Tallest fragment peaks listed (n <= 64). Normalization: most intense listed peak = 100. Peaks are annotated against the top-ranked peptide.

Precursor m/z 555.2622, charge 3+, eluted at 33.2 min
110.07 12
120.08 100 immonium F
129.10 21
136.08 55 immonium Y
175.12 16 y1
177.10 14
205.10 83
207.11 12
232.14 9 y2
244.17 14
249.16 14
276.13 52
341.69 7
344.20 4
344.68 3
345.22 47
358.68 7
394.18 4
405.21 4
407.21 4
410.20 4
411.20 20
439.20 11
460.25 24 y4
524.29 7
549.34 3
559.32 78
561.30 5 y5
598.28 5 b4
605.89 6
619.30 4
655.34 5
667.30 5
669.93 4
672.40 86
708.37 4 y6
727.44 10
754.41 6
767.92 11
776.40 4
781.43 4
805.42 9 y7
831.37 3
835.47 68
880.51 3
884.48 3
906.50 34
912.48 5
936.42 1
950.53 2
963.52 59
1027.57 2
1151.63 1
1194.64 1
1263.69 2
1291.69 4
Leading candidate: RFMYC[Carbamidomethyl]TPFTLDGR (confidence 85%); RFMYC[Carbamidomethyl]TPFTDLGR (confidence 10%)
Modifications: carbamidomethylation on C5; Molecular formula: C74H110N20O20S2; Calculated mass: 1662.7647 Da; Intensity explained: 23%; Bonds covered: 7 of 12; From protein: Dedicator of cytokinesis protein 7 (DOCK7, Q96N67); Precursor neutral mass: 1662.765 Da; Order not fixed by the main ion series: R1-Y4, C5-T6, L10-D11

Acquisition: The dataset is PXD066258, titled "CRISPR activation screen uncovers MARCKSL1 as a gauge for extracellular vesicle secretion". The sample was obtained from Homo sapiens. Cleaved with trypsin. These are HCD spectra.